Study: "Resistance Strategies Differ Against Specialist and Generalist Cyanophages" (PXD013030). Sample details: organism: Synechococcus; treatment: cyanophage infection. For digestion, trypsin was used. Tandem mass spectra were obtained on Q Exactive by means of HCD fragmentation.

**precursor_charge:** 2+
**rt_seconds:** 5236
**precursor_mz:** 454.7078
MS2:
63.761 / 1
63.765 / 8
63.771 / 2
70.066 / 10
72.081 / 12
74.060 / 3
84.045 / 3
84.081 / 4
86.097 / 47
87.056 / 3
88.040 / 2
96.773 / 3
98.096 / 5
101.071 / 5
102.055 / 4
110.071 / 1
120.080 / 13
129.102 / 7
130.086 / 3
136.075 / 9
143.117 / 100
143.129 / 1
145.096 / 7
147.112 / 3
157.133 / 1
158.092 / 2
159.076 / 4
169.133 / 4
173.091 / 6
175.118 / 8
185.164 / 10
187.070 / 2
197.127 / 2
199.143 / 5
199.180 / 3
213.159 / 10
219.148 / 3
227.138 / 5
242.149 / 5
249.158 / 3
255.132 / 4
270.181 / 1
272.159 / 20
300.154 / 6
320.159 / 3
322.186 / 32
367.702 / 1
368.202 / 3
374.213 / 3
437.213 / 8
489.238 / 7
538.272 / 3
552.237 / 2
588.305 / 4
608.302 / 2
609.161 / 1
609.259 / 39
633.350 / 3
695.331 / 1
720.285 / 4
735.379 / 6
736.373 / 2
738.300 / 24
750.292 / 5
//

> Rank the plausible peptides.
1. (+57.02)-LEGDDFR, good, 85%

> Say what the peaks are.
84.045,imm. E-H2O
86.097,imm. L/I
88.040,imm. D
102.055,imm. E
120.080,imm. F
143.117,a_1
158.092,y_1-NH3
159.076,internal EG-CO
175.118,y_1
187.070,internal EG
272.159,a_2
300.154,b_2
322.186,y_2
437.213,y_3
552.237,y_4
609.259,y_5
720.285,y_6-H2O
738.300,y_6

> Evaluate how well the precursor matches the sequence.
A theoretical m/z of 454.7091 puts the error at -2.8 ppm.

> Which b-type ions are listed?
b2.

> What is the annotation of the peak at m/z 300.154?
At m/z 300.154 the ion is b_2, which denotes the first 2 residues (LE), charge 1+.

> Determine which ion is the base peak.
The annotation at m/z 143.117 is a_1, which stands for the first residue (L), charge 1+, minus CO.